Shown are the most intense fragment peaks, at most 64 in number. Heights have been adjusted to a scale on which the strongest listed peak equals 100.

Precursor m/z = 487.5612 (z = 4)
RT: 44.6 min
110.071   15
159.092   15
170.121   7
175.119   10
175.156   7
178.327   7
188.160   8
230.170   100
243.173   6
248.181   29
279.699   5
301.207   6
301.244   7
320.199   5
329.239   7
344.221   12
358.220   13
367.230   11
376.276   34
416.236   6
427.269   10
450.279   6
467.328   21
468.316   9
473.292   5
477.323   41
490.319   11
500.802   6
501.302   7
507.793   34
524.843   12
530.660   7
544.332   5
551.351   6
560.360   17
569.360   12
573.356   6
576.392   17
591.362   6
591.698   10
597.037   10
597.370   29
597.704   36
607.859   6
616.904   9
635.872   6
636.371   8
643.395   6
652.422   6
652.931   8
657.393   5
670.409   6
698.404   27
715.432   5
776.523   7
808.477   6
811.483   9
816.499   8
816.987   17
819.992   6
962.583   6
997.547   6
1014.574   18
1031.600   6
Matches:
1. (+229.16)-VRTELADK(+229.16)VTK(+229.16), 99%
PTMs: a TMT 6/10/11-plex tag on the N-terminus, a TMT 6/10/11-plex tag on K8 and a TMT 6/10/11-plex tag on K11
Chemical formula: C78[13C]12H158N19[15N]3O24
Monoisotopic mass: 1946.2133 Da
Mass error: +1.2 ppm
Matched intensity: 53%
Cleavages seen: 9 of 10
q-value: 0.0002
Protein: Myosin-9 (MYH9, P35579)
Neutral mass: 1946.216 Da
Peak identities: [(230.170, "whole tag"), (477.323, "y2"), (376.276, "y1"), (507.793, "b7++"), (698.404, "b4-NH3"), (467.328, "y4++"), (1014.574, "b7"), (576.392, "y3"), (560.360, "y6++"), (358.220, "b4++"), (524.843, "y5++"), (569.360, "b3-NH3"), (468.316, "b2-NH3"), (616.904, "y7++"), (811.483, "b5-NH3"), (329.239, "b1"), (301.244, "a1"), (551.351, "y6-H2O++"), (643.395, "ADK(+229.16)V internal"), (997.547, "b7-NH3"), (243.173, "b2++"), (450.279, "b6++"), (715.432, "b4"), (544.332, "ADK(+229.16) internal")]

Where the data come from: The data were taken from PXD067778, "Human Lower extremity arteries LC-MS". The sample was obtained from Homo sapiens. The sample: material: lower extremity artery. Proteins were cut into peptides with trypsin. Acquired on TripleTOF 5600 with HCD.